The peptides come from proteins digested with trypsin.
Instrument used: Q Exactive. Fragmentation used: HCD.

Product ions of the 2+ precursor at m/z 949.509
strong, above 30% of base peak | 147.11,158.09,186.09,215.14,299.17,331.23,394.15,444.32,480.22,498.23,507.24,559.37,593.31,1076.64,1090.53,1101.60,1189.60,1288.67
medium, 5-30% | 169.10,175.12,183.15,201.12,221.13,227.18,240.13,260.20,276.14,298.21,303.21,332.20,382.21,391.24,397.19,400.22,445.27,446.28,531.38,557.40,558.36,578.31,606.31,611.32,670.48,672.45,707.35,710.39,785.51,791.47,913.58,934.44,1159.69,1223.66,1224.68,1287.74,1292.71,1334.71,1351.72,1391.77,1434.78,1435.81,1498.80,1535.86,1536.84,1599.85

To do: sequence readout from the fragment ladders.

Precursor (2+) at m/z 949.509: neutral mass 1897.003 Da.

Here is the y series, read from the C-terminus and starting from water plus a proton (19.018):
y1 147.11: +128.09 = K
y2 260.20: +113.09 = L/I
y3 331.23: +71.03 = A
y4 444.32: +113.09 = L/I
y5 557.40: +113.08 = L/I
y6 670.48: +113.08 = L/I
y7 785.51: +115.03 = D
y8 913.58: +128.07 = Q
y9 1076.64: +163.06 = Y
y10 1223.66: +147.02 = M(+15.99)
y11 1351.72: +128.06 = Q
y12 1498.80: +147.08 = F
y13 1599.85: +101.05 = T
Intact peptide (MH+) less the final y ion: 298.16 = an unread stretch

b ions: N-terminus first, starting mass one proton (1.007):
b2 186.09: +185.08 = a gap (could be A + N, or G + Q, in either order)
b3 299.17: +113.08 = L/I
b4 400.22: +101.05 = T

From these steps alone: <185.08>LTFQM(+15.99)YQDLLLALK. Leu and Ile weigh the same, so both are written L.

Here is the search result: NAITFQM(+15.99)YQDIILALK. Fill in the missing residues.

185.08: NA, 185.080 by calculation
Total: 1897.002 Da calculated, 1897.003 Da from the precursor.

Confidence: near certain, 99%
What each peak is:
y1 147.11
a2 158.09
b2 186.09
y2 260.20
internal ILA 298.21
b3 299.17
y3 331.23
b4-18 382.21
b4 400.22
y4 444.32
y5 557.40
y6 670.48
y7 785.51
y8 913.58
y9 1076.64
y10 1223.66
y11-17 1334.71
y11 1351.72
y12 1498.80
y13 1599.85